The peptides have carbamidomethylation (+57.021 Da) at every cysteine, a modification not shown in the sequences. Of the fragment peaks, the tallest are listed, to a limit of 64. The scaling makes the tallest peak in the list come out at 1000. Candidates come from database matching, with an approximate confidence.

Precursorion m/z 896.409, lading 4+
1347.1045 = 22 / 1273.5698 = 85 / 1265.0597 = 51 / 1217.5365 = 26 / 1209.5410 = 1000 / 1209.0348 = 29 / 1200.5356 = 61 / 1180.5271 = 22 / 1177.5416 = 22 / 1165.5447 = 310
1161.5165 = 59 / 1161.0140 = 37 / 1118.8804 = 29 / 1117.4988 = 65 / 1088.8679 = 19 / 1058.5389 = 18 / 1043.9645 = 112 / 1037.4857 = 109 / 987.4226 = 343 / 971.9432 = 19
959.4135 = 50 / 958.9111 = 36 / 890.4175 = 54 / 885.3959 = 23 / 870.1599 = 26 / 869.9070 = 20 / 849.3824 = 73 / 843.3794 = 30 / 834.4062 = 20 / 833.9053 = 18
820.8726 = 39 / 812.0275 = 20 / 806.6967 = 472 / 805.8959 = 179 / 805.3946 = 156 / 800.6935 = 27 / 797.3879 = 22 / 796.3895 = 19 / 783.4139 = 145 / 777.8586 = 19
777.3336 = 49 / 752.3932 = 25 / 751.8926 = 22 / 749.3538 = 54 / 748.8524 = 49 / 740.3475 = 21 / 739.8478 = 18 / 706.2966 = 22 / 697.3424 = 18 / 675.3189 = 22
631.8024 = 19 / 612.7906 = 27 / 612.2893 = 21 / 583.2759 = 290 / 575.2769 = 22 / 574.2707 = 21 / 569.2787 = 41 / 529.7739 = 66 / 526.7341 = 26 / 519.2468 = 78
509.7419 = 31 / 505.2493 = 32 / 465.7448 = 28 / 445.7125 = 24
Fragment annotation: 958.9111 = y16^2, 987.4226 = y17^2 +G, 1043.9645 = y18^2 +L, 1117.4988 = y19^2 +F, 1161.0140 = y20^2 +S, 1209.5410 = y21^2 +P, 806.6967 = y21^3, 1273.5698 = y22^2 +Q, 849.3824 = y22^3, 1347.1045 = y23^2 +F, 706.2966 = b5, 777.3336 = b6 +A, 890.4175 = b7 +L, 445.7125 = b7^2, 1037.4857 = b8 +F, 519.2468 = b8^2, 1165.5447 = b9 +Q, 583.2759 = b9^2, 631.8024 = b10^2 +P, 675.3189 = b11^2 +S, 748.8524 = b12^2 +F, 805.3946 = b13^2 +L, 833.9053 = b14^2 +G, 1200.5356 = y21-H2O^2, 1265.0597 = y22-NH3^2, 574.2707 = b9-H2O^2, 739.8478 = b12-H2O^2, 796.3895 = b13-H2O^2, 740.3475 = b12-H2O^2+i, 749.3538 = b12^2+i, 805.8959 = b13^2+i, 834.4062 = b14^2+i, 959.4135 = y16^2+i, 1161.5165 = y20^2+i
Putative IDs:
1) FRCP(+15.99)EALFQPSFLGM(+31.99)ESCGIHETTFNSIMK (prob. 0.40)

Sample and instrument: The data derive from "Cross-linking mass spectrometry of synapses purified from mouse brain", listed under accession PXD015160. The sample originates from Mus musculus. Recorded for this sample: material: hippocampal synaptosomes; treatment: DSSO cross-linking. Enzyme used for proteolysis: trypsin. The spectra come from LTQ Orbitrap, and fragmentation was by CID.